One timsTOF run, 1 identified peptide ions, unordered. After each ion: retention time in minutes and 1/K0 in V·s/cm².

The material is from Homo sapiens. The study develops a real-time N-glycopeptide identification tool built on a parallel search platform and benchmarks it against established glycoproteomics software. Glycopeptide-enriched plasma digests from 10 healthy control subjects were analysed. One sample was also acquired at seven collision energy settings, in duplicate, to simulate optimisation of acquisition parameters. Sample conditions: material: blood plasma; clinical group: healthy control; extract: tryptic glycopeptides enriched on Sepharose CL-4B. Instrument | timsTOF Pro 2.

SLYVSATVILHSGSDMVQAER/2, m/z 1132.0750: 12.1 min, 1/K0 1.404